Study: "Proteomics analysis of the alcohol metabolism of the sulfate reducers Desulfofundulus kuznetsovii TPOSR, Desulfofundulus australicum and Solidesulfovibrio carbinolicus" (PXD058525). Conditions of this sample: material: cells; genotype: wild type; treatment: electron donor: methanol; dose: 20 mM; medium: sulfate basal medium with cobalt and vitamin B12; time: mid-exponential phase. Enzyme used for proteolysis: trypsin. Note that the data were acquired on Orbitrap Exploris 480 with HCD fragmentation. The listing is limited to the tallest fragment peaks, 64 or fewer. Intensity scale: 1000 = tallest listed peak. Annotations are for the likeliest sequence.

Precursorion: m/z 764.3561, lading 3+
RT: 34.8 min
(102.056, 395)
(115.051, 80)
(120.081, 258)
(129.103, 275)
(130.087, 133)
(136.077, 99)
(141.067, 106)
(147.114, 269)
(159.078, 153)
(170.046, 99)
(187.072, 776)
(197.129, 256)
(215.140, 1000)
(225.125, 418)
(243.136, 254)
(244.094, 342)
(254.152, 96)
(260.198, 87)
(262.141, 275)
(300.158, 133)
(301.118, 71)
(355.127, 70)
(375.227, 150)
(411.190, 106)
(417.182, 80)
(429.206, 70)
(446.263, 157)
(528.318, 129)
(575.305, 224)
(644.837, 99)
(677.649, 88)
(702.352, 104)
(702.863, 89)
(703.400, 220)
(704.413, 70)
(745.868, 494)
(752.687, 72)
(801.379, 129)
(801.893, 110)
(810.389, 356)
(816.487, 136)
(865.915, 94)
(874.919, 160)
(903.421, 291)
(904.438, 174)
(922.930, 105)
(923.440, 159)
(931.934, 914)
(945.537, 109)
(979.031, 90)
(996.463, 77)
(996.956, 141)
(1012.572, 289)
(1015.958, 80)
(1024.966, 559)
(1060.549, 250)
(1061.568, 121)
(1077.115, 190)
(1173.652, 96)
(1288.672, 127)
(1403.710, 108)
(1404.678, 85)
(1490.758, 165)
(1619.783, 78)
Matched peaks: 147.114 is y1; 262.141 is y2; 375.227 is y3; 446.263 is y4; 575.305 is y5; 703.400 is y6; 816.487 is y7; 945.537 is y8; 1060.549 is y9; 1173.652 is y10; 1288.672 is y11; 644.837 is y11²⁺; 1403.710 is y12; 702.352 is y12²⁺; 745.868 is y13²⁺; 1619.783 is y14; 810.389 is y14²⁺; 874.919 is y15²⁺; 903.421 is y16²⁺; 931.934 is y17²⁺; 996.463 is y18²⁺; 1024.966 is y19²⁺; 243.136 is b2; 300.158 is b3; 429.206 is b4; 129.103 is y1-H2O; 130.087 is y1-NH3; 801.379 is y14-H2O²⁺; 865.915 is y15-H2O²⁺; 922.930 is y17-H2O²⁺; 1015.958 is y19-H2O²⁺; 225.125 is b2-H2O; 411.190 is b4-H2O; 102.056 is a1; 215.140 is a2; 115.051 is int GG; 159.078 is int GE-CO; 187.072 is int GE; 244.094 is int GEG; 301.118 is int GEGG; 996.956 is y18²⁺ iso1
What it could be: {"ELGEGGEESDDLDELKEALDK": "99%"}
PTMs: none | Molecular formula: C94H151N23O43 | Calculated mass: 2290.0336 Da | Precursor error: +5.6 ppm | Backbone bonds with an ion: 19 of 20 | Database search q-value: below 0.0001 | Source protein: Lon protease (lon, A0A4P6HPL7) | Protein positions: 270-290 | Precursor neutral mass: 2290.046 Da | Residues the ladder does not order: E1-L2